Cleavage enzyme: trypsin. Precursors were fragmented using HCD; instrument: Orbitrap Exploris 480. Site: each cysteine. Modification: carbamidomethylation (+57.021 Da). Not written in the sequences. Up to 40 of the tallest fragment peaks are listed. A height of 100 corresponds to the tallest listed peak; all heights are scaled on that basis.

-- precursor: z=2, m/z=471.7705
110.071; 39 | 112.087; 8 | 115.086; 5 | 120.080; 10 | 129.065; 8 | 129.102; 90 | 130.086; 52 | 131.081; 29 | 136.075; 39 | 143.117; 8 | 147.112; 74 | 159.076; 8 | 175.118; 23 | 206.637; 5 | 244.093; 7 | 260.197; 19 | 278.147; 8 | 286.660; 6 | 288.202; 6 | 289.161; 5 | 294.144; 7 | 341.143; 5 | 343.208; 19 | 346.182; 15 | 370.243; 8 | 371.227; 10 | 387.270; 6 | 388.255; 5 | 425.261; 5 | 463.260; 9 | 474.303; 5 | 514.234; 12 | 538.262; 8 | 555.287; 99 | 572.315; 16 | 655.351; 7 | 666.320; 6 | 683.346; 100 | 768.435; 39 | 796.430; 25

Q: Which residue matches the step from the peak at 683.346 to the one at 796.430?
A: Delta = 113.084; match: leucine or isoleucine (L/I) (residue mass 113.084).

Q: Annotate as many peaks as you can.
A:
683.346 b(6)
555.287 b(5)
129.102 y(1)-H2O
147.112 y(1)
130.086 y(1)-NH3
768.435 a(7)
796.430 b(7)
343.208 b(3)
260.197 y(2)
371.227 y(3)-NH3
463.260 precursor-NH3++
278.147 b(5)++
112.087 imm(R-NH3)
538.262 b(5)-NH3
370.243 y(3)-H2O
244.093 int DQ
655.351 a(6)
666.320 b(6)-NH3
341.143 int PDQ
388.255 y(3)

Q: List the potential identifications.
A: RVSPDQIK 98%

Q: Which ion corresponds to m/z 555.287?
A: For m/z 555.287, the assignment is b(5): the first 5 residues (RVSPD), charge 1+.

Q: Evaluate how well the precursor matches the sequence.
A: The computed m/z is 471.7720; the error is therefore -3.2 ppm.

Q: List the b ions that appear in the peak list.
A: b3, b5, b6 and b7.

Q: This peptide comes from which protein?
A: BnaCnng28630D protein (BnaCnng28630D, A0A078J095, Brassica napus), residues 235 to 242.